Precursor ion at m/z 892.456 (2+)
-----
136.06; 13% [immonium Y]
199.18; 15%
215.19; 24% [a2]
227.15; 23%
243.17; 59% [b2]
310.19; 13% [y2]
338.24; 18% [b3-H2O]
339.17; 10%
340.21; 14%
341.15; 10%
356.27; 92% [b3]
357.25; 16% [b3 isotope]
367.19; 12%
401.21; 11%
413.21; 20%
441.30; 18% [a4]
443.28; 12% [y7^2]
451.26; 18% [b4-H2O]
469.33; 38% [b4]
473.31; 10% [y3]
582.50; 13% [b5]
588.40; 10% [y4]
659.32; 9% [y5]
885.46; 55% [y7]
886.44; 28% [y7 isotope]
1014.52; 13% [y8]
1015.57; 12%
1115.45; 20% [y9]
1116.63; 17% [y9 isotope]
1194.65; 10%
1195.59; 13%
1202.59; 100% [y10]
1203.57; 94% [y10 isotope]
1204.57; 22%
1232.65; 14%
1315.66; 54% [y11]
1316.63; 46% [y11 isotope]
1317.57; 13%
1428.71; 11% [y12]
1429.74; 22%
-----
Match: ELLLISTEPEADYYK
Estimated probability: 99%
Modifications: none
Formula: C82H126N16O28
Share of listed intensity explained: 78%
Protein match: Roadblock/LAMTOR2 domain-containing protein (Nmar_1350, A9A2K7)
Species: Nitrosopumilus maritimus
Observed mass: 1782.897 Da
Stretches of unproven order: E1-L2, P9-E10, Y14-K15

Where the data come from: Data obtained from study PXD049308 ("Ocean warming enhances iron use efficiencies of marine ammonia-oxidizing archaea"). The sample originates from Nitrosopumilus maritimus SCM1. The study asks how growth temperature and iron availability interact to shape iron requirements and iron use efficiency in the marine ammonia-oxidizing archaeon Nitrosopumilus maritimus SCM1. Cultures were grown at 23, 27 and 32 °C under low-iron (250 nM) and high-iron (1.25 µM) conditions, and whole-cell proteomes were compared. The sample: strain: SCM1; material: whole cells; medium: trace metal clean medium with 1 mM ammonia. The digestion used trypsin. Note that the instrument was Orbitrap Fusion. The fragment scans are low resolution (about ±0.5 m/z).